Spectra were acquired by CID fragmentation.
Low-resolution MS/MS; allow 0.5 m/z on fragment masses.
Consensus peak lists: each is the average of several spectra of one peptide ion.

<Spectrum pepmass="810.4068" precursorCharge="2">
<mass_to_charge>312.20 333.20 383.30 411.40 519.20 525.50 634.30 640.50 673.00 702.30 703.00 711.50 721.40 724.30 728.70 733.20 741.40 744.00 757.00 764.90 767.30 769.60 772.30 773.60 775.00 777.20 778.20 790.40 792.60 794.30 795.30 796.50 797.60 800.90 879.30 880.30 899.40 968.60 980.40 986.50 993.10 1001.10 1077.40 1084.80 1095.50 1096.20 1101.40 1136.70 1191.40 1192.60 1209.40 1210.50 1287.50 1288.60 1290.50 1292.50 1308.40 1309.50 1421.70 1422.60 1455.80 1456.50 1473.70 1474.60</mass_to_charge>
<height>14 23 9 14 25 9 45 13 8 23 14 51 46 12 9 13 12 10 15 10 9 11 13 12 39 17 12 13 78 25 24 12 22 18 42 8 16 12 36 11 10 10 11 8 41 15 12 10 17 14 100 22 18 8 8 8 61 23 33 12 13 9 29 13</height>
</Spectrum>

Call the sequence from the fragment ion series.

The precursor is at m/z 810.4068, its charge is 2+, and its neutral mass is 1618.799 Da.

y series, read from the C-terminus, beginning at water plus a proton (19.018):
y2 333.20: +314.18 = a mass that would fit K/Q + W
y3 519.20: +186.00 = W
y4 634.30: +115.10 = D
y5 721.40: +87.10 = S
y7 879.30: +157.90 = a mass that would fit A + S, or G + T
y8 980.40: +101.10 = T
y9 1095.50: +115.10 = D
y10 1209.40: +113.90 = N
y11 1308.40: +99.00 = V
y12 1421.70: +113.30 = L/I
Gap from the last y ion to MH+: 198.11 = a mass that would fit P + T, or V + V

b series | from N-terminus | start H+ (1.007):
b 312.20: +311.19 = a stretch that the mass alone does not identify
b 411.40: +99.20 = V
b 525.50: +114.10 = N
b 640.50: +115.00 = D
b 741.40: +100.90 = T
b 899.40: +158.00 = a mass that would fit A + S, or G + T
b 986.50: +87.10 = S
b 1101.40: +114.90 = D
b 1287.50: +186.10 = W
b 1473.70: +186.20 = W
Final b -> MH+ less water: 128.10 = K/Q

Reading, N- to C-terminus: [198.11]LVNDT[158.00]SDWW(K/Q) (unresolved stretches are given as masses). Mass does not tell L from I, so L stands for either.

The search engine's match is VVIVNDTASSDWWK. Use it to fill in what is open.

- VV: calculated 198.137, observed 198.11
- AS: calculated 158.069, observed 158.00
Peptide mass: 1618.799 Da (calculated).

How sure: 0.99
Labelled peaks:
312.20 → b3
333.20 → y2
383.30 → a4
411.40 → b4
519.20 → y3
525.50 → b5
634.30 → y4
640.50 → b6
711.50 → y12(2+)
721.40 → y5
724.30 → b7-17
741.40 → b7
790.40 → y6-18
794.30 → b8-18
879.30 → y7
880.30 → y7 isotope
899.40 → b9
968.60 → b10-18
980.40 → y8
986.50 → b10
1077.40 → y9-18
1095.50 → y9
1101.40 → b11
1191.40 → y10-18
1192.60 → y10-18 isotope
1209.40 → y10
1210.50 → y10 isotope
1287.50 → b12
1288.60 → b12 isotope
1290.50 → y11-18
1308.40 → y11
1309.50 → y11 isotope
1421.70 → y12
1422.60 → y12 isotope
1473.70 → b13
1474.60 → b13 isotope